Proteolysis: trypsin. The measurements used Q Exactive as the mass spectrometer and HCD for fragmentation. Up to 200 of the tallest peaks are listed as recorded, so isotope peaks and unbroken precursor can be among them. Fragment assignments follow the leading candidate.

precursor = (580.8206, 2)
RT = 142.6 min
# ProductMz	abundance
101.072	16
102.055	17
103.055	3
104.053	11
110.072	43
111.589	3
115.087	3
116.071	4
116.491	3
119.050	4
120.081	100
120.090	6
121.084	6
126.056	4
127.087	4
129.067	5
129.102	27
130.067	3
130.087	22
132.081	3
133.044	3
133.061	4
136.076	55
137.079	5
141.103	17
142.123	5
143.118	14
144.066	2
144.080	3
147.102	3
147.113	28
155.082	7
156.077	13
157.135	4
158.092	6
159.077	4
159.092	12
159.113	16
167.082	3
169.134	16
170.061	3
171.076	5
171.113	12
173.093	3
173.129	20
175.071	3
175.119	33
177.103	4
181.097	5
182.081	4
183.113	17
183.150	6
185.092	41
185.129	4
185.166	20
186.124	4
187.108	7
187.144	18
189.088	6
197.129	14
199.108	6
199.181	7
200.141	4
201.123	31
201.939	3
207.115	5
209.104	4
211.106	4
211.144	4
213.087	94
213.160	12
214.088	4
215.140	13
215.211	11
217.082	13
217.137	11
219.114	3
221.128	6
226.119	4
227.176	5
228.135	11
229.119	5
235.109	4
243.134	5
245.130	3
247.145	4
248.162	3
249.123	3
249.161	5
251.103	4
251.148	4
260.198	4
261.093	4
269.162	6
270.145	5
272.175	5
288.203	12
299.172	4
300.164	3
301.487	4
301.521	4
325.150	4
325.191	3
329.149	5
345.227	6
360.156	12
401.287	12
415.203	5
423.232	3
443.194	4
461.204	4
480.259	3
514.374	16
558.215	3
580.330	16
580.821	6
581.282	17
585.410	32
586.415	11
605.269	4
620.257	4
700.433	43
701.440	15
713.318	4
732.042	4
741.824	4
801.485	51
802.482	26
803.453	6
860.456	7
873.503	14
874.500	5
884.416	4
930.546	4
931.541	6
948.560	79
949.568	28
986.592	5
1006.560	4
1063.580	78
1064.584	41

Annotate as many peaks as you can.
175.119 = y1 | 288.203 = y2 | 401.287 = y3 | 514.374 = y4 | 585.410 = y5 | 700.433 = y6 | 801.485 = y7 | 948.560 = y8 | 1063.580 = y9 | 213.087 = b2 | 360.156 = b3 | 461.204 = b4 | 158.092 = y1-NH3 | 930.546 = y8-H2O | 443.194 = b4-H2O | 558.215 = b5-H2O | 185.092 = a2 | 580.821 = precursor++ | 157.135 = int(AI-CO) | 185.129 = int(AI) | 189.088 = int(TD-CO) | 199.181 = int(II-CO) | 217.082 = int(TD) | 221.128 = int(FT-CO) | 227.176 = int(II) | 249.123 = int(FT) | 120.081 = imm F | 121.084 = imm F isotope | 214.088 = b2 isotope | 586.415 = y5 isotope | 701.440 = y6 isotope | 802.482 = y7 isotope | 949.568 = y8 isotope | 1064.584 = y9 isotope

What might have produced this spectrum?
PDFTDAIILR
Match confidence: 0.90
Could also be: none found